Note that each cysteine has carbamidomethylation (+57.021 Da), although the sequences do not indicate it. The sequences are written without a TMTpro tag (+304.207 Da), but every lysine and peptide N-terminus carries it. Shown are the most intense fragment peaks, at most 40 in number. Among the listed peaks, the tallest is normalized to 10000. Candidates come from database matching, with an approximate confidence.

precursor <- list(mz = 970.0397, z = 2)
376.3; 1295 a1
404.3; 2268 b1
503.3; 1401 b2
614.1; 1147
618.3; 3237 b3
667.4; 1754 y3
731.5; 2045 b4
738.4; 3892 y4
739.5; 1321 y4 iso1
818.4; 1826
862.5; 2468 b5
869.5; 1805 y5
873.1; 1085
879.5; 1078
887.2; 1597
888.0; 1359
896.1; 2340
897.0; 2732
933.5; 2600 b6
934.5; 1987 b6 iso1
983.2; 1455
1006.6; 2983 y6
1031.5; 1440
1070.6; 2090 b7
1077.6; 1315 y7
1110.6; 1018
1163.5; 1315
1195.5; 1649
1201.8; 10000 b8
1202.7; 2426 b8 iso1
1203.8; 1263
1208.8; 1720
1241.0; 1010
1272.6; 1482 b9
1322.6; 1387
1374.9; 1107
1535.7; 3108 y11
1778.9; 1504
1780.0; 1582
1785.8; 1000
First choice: VVDLMAHMASKE
Posterior probability: 99%
Chemical formula: C72[13C]14H145N17[15N]4O24S2; Monoisotopic mass: 1938.0564 Da; Precursor error: +4.4 ppm; Matched intensity: 62%; Bond coverage: 9 of 11; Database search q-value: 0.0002; Source protein: Glyceraldehyde-3-phosphate dehydrogenase (GAPDH, P04406)

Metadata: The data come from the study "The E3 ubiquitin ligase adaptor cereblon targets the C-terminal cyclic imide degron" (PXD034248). Derived from Homo sapiens. Protease for the digest: trypsin. Precursor fragmentation: CID. Fragment tolerance: 0.5 m/z.